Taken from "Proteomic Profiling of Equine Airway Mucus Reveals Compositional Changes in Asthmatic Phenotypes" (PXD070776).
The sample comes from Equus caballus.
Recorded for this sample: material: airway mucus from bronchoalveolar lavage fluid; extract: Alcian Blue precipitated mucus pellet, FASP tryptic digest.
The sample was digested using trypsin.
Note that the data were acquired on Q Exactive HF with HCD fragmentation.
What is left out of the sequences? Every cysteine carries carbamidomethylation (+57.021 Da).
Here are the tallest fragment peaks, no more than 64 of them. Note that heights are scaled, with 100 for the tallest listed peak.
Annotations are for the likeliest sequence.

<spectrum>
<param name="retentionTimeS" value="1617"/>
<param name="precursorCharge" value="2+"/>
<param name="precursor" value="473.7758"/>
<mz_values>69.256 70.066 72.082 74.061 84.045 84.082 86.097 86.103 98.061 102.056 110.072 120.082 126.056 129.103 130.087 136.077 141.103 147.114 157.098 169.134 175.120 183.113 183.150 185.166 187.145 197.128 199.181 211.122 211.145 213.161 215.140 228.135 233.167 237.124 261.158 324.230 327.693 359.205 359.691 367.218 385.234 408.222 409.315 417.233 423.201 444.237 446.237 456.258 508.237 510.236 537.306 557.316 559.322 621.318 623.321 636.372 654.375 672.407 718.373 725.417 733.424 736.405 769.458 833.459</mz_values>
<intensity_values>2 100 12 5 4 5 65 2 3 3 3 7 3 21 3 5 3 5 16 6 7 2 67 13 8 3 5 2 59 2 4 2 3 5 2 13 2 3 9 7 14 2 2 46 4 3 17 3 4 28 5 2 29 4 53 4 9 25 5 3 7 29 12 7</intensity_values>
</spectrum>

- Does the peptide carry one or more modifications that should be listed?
  Yes, it bears oxidation on M7.

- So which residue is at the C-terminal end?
  R = arginine.

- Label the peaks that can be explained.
  175.120 is y1 +R | 423.201 is y3 +TM(+15.99) | 510.236 is y4 +S | 623.321 is y5 +L | 736.405 is y6 +L | 833.459 is y7 +P | 417.233 is y7++ | 211.145 is b2 +LP | 324.230 is b3 +L | 359.205 is y3-CH4SO | 446.237 is y4-CH4SO | 559.322 is y5-CH4SO | 672.407 is y6-CH4SO | 769.458 is y7-CH4SO | 385.234 is y7-CH4SO++ | 183.150 is a2 | 70.066 is imm P | 74.061 is imm T | 86.097 is imm L/I

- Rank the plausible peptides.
  LPLLSTM(+15.99)R
Confidence: confident

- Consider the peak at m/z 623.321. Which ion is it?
  m/z 623.321 is due to y5, that is, the last 5 residues (LSTMR), charge 1+.

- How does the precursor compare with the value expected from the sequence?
  The calculated m/z equals 473.7731; accordingly, the error equals +5.6 ppm.